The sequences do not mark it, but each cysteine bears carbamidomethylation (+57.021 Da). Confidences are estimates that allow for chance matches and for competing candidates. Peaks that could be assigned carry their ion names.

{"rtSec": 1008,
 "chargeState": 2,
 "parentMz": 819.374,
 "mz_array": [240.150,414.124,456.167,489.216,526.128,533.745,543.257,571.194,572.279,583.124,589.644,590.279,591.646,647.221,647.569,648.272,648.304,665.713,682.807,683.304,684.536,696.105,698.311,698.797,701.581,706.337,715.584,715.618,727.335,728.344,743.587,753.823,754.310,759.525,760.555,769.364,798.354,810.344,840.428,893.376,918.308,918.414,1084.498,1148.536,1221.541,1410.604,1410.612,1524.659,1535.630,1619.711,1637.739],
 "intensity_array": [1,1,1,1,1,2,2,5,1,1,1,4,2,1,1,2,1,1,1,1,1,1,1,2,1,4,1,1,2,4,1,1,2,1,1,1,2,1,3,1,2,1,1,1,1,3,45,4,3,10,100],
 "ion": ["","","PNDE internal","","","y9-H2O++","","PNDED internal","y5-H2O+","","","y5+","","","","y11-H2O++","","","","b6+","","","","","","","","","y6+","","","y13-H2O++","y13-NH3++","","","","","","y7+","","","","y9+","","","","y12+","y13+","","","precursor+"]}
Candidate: LNPNDEDIHTANER
Assignment confidence: almost certain, 99%
Matched intensity: 73%; Source protein: Argininosuccinate lyase (ASL, Q3SZJ0); Residues: 81-94; Species: Bos taurus; Order taken from the database: P3-D5, T10-R14

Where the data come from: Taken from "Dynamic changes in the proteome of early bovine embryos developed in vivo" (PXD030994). Material from Bos taurus was analysed. Experimental condition: strain: Holstein (donor dams); material: pooled embryos; setting: developed in vivo; time: blastocyst. Digestion protease: trypsin. Analysis was carried out on timsTOF Pro.